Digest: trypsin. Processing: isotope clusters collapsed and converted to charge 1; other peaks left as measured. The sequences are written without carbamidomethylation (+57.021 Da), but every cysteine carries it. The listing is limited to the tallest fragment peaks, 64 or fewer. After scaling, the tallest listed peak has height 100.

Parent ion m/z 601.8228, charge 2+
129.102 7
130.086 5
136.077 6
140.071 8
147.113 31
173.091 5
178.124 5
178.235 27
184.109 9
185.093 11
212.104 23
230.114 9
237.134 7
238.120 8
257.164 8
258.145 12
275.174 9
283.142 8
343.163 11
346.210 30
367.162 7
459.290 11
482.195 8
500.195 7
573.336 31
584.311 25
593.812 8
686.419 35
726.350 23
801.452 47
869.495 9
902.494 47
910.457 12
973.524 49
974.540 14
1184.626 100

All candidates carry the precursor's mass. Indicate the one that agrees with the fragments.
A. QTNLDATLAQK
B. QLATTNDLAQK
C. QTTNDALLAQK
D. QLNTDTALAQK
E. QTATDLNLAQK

E. Per candidate, the matched b and y ions number 6 for A, 4 for B, 6 for C, 4 for D and 10 for E.

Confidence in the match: 0.99
Identified fragments: [(973.52, "y9"), (801.45, "y7"), (902.49, "y8"), (686.42, "y6"), (573.34, "y5"), (147.11, "y1"), (346.21, "y3"), (212.10, "b2-H2O"), (726.35, "b7-H2O"), (258.15, "y2-NH3"), (910.46, "b9-H2O"), (343.16, "DLN internal"), (459.29, "y4"), (275.17, "y2"), (230.11, "b2"), (257.16, "y2-H2O"), (283.14, "b3-H2O"), (129.10, "y1-H2O"), (500.20, "b5-NH3"), (130.09, "y1-NH3"), (173.09, "TA internal")]